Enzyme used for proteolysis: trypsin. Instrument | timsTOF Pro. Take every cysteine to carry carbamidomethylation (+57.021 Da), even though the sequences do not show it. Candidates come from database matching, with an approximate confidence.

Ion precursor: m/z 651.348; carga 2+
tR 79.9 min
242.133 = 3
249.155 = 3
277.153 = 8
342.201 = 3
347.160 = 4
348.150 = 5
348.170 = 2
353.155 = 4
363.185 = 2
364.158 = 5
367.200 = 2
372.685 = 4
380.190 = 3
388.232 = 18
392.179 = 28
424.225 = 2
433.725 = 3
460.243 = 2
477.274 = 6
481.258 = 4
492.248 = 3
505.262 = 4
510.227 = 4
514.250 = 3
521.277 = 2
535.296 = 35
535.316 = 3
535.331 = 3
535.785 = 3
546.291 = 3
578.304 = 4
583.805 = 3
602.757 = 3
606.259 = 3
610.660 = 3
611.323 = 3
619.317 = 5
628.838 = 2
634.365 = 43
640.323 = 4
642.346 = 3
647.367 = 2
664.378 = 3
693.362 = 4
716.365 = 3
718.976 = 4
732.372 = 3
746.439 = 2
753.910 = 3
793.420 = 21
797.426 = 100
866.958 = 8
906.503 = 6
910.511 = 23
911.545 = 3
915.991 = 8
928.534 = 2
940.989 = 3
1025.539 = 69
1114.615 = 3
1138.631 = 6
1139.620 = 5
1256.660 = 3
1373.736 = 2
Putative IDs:
1. YLDIYVFGVGR (almost certain)
Modified residues: none
Molecular formula: C63H92N14O16
Matched intensity: 64%
Bonds covered: 7 of 10
Precursor neutral mass: 1300.681 Da
Assignments:
y4: 388.232
y5: 535.296
y6: 634.365
y7: 797.426
y8: 910.511
y9: 1025.539
y10: 1138.631
b2: 277.153
b3: 392.179
b4: 505.262
a2: 249.155
precursor-18(2+): 642.346
internal LDI: 342.201